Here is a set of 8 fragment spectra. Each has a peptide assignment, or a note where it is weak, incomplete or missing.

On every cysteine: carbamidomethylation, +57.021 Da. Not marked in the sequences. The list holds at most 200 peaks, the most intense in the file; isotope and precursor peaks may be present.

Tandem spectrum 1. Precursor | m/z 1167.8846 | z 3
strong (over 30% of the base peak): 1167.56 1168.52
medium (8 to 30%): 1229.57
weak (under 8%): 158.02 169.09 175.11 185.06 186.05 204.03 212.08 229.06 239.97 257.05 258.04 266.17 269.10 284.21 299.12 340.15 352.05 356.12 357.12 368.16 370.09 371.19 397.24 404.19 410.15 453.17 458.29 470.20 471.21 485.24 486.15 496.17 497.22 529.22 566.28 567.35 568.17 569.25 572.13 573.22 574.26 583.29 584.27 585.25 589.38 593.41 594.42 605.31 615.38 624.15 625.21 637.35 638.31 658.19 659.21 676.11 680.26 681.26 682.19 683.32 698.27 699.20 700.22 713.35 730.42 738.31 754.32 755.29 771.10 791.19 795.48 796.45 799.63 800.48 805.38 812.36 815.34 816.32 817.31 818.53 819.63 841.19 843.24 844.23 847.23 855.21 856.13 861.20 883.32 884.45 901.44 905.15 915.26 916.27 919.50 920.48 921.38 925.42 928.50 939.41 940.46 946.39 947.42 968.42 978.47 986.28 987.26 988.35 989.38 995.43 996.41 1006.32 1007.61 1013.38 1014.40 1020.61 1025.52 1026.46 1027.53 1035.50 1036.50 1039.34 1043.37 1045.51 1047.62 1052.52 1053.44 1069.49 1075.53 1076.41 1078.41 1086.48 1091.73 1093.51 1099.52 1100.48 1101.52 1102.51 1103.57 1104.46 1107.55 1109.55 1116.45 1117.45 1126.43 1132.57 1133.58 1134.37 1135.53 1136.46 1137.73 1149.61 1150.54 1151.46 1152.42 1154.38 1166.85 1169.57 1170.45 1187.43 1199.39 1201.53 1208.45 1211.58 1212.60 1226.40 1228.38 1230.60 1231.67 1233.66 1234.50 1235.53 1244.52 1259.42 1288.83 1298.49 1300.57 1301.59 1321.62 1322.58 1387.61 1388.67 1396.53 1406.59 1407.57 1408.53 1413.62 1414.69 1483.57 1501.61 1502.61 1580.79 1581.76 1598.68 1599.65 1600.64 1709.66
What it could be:
- NAAFGQSGGAGSDSNSPGNVQPNSAPSVESHPVLEK[Label:13C(6)15N(2)] [99%]
Share of listed intensity explained: 21%
Protein's organism: Homo sapiens
Interpreted peaks: 1229.57 y11; 1230.60 y11 13C; 593.41 y5; 1598.68 y15; 186.05 b2; 1599.65 y15 13C; 615.38 y11(2+); 257.05 b3; 1047.62 y20(2+); 946.39 y8; 1300.57 y12; 594.42 y5 13C; 496.17 y4; 1408.53 b16; 1045.51 y9; 397.24 y3; 404.19 b4; 1413.62 y29(2+); 1387.61 y13; 1132.57 y10; 817.31 y7; 1501.61 y14; 730.42 y6; 947.42 y8 13C; 1301.59 y12 13C; 158.02 a2; 1101.52 b24(2+); 988.35 b12-NH3; 284.21 y2; 1388.67 y13 13C; 229.06 a3; 1502.61 y14 13C; 1580.79 y15-H2O; 713.35 y6-NH3; 1211.58 y11-H2O; 1581.76 y15-H2O 13C; 659.21 b7-NH3; 989.38 b12-NH3 13C; 169.09 b2-NH3; 1133.58 y10 13C; 658.19 b7-H2O; 1212.60 y11-H2O 13C

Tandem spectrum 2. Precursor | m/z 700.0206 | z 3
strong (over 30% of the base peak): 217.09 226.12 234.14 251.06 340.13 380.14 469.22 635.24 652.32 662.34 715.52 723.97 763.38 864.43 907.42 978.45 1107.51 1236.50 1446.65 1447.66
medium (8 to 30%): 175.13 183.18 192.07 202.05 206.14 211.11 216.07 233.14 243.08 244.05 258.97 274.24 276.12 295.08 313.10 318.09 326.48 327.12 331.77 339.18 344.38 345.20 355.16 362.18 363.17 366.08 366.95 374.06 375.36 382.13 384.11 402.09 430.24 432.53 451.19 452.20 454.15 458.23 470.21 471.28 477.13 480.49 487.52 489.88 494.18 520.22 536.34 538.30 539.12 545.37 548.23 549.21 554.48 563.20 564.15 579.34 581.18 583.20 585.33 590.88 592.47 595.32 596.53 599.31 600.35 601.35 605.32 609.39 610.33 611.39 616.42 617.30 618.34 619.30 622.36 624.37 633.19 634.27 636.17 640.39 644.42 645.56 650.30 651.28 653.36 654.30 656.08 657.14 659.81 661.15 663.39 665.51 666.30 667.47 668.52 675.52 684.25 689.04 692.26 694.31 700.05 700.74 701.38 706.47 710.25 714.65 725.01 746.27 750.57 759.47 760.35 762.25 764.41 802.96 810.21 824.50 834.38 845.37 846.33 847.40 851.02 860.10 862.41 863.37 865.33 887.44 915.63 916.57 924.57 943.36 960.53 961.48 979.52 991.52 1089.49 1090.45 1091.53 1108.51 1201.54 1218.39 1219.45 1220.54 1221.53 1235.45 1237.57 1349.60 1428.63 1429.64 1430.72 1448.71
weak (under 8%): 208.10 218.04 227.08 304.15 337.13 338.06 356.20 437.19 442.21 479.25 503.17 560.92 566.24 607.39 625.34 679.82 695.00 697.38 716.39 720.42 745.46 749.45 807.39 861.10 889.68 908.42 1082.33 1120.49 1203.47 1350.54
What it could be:
- NK[Label:13C(6)15N(2)]ENSAPLEENTTGK[Label:13C(6)15N(2)]NEAK[Label:13C(6)15N(2)] [99%]
Share of listed intensity explained: 40%
Protein's organism: Homo sapiens
Interpreted peaks: 723.97 y13(2+); 662.34 y6; 763.38 y7; 652.32 b6; 226.12 y2; 978.45 y9; 635.24 b6-NH3; 1107.51 y10; 864.43 y8; 469.22 y4; 1446.65 y13; 1236.50 y11; 1447.66 y13 13C; 251.06 b2; 380.14 b3; 653.36 b6 13C; 759.47 y14(2+); 764.41 y7 13C; 1108.51 y10 13C; 663.39 y6 13C; 860.10 y16(2+); 862.41 b8; 362.18 b3-H2O; 634.27 b6-H2O; 1237.57 y11 13C; 802.96 y15(2+); 979.52 y9 13C; 924.57 y17(2+); 470.21 y4 13C; 494.18 b4; 563.20 b5-H2O; 1349.60 y12; 233.14 b2-H2O; 865.33 y8 13C; 668.52 b12(2+); 991.52 b9; 636.17 b6-NH3 13C; 355.16 y3; 581.18 b5; 675.52 y12(2+); 489.88 y9(2+); 845.37 b8-NH3; 554.48 y10(2+); 605.32 y5; 337.13 y3-H2O; 1120.49 b10; 208.10 y2-H2O; 1350.54 y12 13C; 745.46 y7-H2O; 749.45 b7; 560.92 b10(2+)

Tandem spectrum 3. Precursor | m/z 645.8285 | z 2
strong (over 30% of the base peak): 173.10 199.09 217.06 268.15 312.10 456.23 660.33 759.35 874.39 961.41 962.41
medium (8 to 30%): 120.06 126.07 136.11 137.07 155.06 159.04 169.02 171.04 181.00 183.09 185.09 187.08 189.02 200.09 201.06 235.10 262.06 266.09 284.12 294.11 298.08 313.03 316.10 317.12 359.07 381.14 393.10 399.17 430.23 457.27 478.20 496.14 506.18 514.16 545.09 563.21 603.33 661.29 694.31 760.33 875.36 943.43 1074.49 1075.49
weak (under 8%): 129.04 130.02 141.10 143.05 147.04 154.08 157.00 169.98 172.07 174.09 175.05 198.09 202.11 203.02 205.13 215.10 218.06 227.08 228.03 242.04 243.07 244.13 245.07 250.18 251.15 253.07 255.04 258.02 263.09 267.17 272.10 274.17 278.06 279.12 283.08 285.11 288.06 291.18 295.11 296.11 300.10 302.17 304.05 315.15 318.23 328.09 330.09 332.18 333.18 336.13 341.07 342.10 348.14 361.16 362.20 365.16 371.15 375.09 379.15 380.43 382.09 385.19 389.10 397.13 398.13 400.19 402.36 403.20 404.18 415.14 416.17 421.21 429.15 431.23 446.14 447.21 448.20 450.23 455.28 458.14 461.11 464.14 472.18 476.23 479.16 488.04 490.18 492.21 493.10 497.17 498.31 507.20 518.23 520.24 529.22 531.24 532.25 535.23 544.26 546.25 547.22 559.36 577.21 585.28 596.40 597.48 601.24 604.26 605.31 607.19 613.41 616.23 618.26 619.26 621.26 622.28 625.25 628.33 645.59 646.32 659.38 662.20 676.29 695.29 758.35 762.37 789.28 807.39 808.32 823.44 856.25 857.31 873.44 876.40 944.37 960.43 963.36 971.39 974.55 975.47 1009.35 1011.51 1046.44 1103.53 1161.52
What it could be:
- ESISDVGFGMLK[Label:13C(6)15N(2)] [99%]
Share of listed intensity explained: 46%
Protein's organism: Homo sapiens
Interpreted peaks: 961.41 y9; 660.33 y6; 759.35 y7; 962.41 y9 13C; 874.39 y8; 199.09 b2-H2O; 456.23 y4; 312.10 b3-H2O; 217.06 b2; 268.15 y2; 661.29 y6 13C; 155.06 y1; 137.07 y1-H2O; 189.02 a2; 875.36 y8 13C; 399.17 y3 or b4-H2O; 760.33 y7 13C; 603.33 y5; 120.06 imm F; 1074.49 y10; 381.14 y3-H2O; 943.43 y9-H2O; 1075.49 y10 13C; 514.16 b5-H2O; 457.27 y4 13C; 330.09 b3; 604.26 y5 13C; 389.10 a4; 1161.52 y11

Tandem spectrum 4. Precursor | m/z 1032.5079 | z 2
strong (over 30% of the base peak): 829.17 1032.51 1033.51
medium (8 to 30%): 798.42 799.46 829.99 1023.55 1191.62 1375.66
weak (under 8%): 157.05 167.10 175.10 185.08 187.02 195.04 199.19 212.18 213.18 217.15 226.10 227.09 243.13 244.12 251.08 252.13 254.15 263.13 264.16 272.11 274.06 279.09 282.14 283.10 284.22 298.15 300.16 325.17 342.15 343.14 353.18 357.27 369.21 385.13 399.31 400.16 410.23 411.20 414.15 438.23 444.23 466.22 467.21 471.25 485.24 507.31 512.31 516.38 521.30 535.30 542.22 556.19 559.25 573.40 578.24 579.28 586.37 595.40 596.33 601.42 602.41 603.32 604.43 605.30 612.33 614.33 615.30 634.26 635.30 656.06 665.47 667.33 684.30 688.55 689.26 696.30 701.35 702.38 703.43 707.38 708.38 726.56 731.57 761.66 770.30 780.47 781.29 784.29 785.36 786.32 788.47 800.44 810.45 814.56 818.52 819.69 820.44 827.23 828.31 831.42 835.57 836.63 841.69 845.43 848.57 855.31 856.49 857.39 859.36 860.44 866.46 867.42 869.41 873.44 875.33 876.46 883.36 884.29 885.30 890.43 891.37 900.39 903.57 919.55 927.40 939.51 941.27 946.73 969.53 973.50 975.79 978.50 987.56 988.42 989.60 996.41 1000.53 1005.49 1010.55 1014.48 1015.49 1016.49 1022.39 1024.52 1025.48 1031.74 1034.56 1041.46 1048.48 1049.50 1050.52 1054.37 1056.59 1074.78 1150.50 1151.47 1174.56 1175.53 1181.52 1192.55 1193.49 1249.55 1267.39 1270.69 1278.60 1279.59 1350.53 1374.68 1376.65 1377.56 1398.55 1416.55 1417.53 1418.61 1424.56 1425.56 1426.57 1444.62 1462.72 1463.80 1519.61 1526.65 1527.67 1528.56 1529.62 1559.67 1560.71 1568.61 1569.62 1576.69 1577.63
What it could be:
- DYEPPSPSPAPGAPPPPPQR[Label:13C(6)15N(4)] [98%]
Share of listed intensity explained: 24%
Protein's organism: Homo sapiens
Interpreted peaks: 829.17 y17(2+); 798.42 y7; 1023.55 y10; 799.46 y7 13C; 1191.62 y12; 1375.66 y14; 1376.65 y14 13C; 1024.52 y10 13C; 1192.55 y12 13C; 185.08 y1; 251.08 a2; 701.35 y6; 507.31 y4; 1462.72 y15; 167.10 y1-H2O; 1463.80 y15 13C; 702.38 y6 13C; 689.26 b6; 279.09 b2; 410.23 y3; 1041.46 b10; 869.41 y8; 855.31 b8-H2O

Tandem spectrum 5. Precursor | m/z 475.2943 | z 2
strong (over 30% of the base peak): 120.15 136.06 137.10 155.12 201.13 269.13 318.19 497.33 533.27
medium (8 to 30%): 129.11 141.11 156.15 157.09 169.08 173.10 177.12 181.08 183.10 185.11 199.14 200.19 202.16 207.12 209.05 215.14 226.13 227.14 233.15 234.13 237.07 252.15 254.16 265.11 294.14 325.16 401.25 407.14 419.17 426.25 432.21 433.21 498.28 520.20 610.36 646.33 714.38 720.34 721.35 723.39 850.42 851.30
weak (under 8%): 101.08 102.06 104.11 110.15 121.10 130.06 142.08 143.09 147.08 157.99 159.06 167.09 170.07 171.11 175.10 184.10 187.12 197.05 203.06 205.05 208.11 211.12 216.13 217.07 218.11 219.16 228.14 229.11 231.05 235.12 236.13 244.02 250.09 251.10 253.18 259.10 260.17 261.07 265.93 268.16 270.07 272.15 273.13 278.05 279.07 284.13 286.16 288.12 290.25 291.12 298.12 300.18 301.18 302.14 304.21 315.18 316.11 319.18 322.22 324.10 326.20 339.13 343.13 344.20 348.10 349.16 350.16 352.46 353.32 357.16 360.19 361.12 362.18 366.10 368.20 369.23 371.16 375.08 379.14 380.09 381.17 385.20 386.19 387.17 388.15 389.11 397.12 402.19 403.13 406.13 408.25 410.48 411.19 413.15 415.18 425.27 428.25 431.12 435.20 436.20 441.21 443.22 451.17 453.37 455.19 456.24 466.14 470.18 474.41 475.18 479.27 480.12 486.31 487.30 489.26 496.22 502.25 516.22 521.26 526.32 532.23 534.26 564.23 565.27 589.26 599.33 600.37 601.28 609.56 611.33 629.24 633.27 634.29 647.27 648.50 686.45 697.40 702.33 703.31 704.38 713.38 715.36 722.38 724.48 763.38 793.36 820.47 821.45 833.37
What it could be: unassigned

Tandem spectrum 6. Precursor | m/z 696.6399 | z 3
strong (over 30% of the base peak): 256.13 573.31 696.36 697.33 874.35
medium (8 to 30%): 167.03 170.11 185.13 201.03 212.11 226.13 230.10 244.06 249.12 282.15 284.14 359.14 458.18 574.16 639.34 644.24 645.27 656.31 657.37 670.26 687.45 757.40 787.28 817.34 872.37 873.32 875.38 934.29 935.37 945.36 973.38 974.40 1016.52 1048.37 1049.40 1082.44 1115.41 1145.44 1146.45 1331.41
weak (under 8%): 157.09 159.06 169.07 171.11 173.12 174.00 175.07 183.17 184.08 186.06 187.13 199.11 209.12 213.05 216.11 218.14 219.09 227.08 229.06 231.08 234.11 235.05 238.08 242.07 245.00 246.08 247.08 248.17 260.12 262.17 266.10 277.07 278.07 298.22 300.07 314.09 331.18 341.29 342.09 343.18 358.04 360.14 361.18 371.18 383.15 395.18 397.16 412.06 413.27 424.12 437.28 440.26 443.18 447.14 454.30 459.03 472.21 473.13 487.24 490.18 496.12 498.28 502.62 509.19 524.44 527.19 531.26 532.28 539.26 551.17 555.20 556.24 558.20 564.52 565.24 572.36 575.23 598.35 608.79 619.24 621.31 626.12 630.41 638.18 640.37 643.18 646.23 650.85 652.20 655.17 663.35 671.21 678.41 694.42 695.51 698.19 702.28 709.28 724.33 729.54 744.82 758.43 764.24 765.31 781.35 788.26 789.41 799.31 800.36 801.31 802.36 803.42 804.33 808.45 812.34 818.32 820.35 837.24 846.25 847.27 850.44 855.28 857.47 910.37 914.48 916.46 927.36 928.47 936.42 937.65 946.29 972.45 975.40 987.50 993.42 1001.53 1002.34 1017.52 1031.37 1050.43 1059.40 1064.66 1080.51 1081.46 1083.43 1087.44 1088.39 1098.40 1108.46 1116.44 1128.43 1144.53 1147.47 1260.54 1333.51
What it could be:
- GDR[Label:13C(6)15N(4)]SEDFGVNEDLADSDAR[Label:13C(6)15N(4)] [99%]
Share of listed intensity explained: 23%
Protein's organism: Homo sapiens
Interpreted peaks: 874.35 b8; 573.31 y5; 256.13 y2; 185.13 y1; 757.40 y7; 644.24 y6; 458.18 y4; 670.26 b6; 973.38 b9; 872.37 y8; 817.34 b7; 974.40 b9 13C; 574.16 y5 13C; 645.27 y6 13C; 1115.41 y10; 371.18 y3; 818.32 b7 13C; 1116.44 y10 13C; 608.79 b11(2+); 459.03 y4 13C; 1087.44 b10; 671.21 b6 13C; 555.20 b5; 652.20 b6-H2O; 173.12 b2; 558.20 y10(2+); 487.24 b9(2+); 799.31 b7-H2O

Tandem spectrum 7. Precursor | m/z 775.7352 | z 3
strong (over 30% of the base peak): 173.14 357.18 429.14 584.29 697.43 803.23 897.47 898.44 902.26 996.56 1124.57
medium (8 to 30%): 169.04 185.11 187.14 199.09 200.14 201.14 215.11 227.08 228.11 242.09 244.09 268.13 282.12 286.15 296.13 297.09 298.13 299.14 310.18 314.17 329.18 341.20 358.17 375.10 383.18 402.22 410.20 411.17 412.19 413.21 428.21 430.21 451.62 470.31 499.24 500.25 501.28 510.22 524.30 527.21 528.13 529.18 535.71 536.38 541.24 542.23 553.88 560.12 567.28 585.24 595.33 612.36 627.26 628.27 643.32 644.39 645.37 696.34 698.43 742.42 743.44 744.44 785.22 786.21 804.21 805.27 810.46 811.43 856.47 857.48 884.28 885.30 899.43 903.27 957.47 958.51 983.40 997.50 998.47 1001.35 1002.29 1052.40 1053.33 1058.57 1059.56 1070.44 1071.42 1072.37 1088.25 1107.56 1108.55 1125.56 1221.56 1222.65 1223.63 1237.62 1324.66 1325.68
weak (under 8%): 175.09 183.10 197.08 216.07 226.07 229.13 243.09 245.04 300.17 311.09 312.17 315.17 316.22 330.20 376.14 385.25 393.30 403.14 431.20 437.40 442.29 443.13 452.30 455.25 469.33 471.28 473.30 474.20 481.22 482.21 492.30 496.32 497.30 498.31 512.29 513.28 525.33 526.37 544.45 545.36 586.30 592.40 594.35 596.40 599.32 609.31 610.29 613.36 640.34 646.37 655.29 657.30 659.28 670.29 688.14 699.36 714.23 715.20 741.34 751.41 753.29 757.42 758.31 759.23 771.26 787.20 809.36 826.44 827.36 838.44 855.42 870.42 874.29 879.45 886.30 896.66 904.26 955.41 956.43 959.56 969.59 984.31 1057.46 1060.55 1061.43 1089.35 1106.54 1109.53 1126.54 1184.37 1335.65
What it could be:
- QDMPSEDVVSLQVSLINLAMK[Label:13C(6)15N(2)] [99%]
Share of listed intensity explained: 35%
Protein's organism: Homo sapiens
Interpreted peaks: 897.47 y8; 996.56 y9; 898.44 y8 13C; 803.23 b7; 697.43 y6; 584.29 y5; 1124.57 y10; 902.26 b8; 357.18 y3; 997.50 y9 13C; 810.46 y7; 244.09 b2; 1070.44 b10-H2O; 804.21 b7 13C; 375.10 b3; 286.15 y2; 1125.56 y10 13C; 785.22 b7-H2O; 903.27 b8 13C; 470.31 y4; 1324.66 y12; 884.28 b8-H2O or y16(2+); 698.43 y6 13C; 1001.35 b9; 585.24 y5 13C; 811.43 y7 13C; 358.17 y3 13C; 983.40 b9-H2O; 1325.68 y12 13C; 1002.29 b9 13C; 268.13 y2-H2O; 567.28 y5-NH3; 1237.62 y11; 984.31 b9-H2O 13C; 688.14 b6; 471.28 y4 13C; 226.07 b2-H2O; 376.14 b3 13C; 879.45 y8-H2O

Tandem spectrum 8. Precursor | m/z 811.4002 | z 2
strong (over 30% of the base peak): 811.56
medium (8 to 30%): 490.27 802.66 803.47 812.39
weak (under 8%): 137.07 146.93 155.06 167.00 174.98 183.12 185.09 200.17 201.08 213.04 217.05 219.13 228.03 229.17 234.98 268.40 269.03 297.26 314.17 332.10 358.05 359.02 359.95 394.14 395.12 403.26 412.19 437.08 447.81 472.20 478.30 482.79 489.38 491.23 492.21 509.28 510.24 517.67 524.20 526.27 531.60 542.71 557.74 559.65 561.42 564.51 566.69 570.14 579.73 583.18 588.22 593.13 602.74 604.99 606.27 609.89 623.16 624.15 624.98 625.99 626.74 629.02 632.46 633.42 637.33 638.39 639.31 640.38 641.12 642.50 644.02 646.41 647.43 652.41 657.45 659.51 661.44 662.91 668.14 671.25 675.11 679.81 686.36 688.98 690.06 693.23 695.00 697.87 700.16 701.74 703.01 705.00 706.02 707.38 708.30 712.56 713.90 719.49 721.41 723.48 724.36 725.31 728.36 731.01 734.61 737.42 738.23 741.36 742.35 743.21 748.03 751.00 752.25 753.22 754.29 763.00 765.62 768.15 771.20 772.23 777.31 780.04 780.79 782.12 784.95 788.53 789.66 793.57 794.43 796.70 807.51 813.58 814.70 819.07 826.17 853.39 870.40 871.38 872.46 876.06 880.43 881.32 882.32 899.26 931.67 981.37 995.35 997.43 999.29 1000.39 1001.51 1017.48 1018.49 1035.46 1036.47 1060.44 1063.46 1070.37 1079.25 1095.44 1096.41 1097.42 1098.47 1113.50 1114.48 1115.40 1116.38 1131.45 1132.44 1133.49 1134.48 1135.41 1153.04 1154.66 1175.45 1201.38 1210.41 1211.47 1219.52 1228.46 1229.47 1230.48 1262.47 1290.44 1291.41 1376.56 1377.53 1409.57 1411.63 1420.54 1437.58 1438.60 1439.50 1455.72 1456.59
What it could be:
- NIR[Label:13C(6)15N(4)]DNEEK[Label:13C(6)15N(2)]DSAFR[Label:13C(6)15N(4)] [99%]
Share of listed intensity explained: 23%
Interpreted peaks: 802.66 parent-H2O(2+); 490.27 y4; 1132.44 b9; 1133.49 b9 13C; 185.09 y1; 200.17 a2; 1113.50 y9; 509.28 b4; 741.36 y6; 881.32 b7; 314.17 y2-H2O; 870.40 y7; 688.98 y11-H2O(2+); 1228.46 y10; 623.16 b5; 882.32 b7 13C; 606.27 b5-NH3; 752.25 b6; 1437.58 b12; 742.35 y6 13C; 332.10 y2; 588.22 y5-NH3; 394.14 b3; 228.03 b2; 1017.48 b8; 403.26 y3; 753.22 b6 13C; 1095.44 y9-H2O; 624.15 b5 13C; 472.20 y4-H2O; 510.24 b4 13C; 1219.52 b10

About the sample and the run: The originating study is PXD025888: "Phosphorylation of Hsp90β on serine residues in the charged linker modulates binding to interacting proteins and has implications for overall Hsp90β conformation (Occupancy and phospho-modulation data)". The sample was obtained from Homo sapiens. The peptides were measured on Orbitrap Fusion. Fragment masses are of low resolution, good to about 0.5 m/z.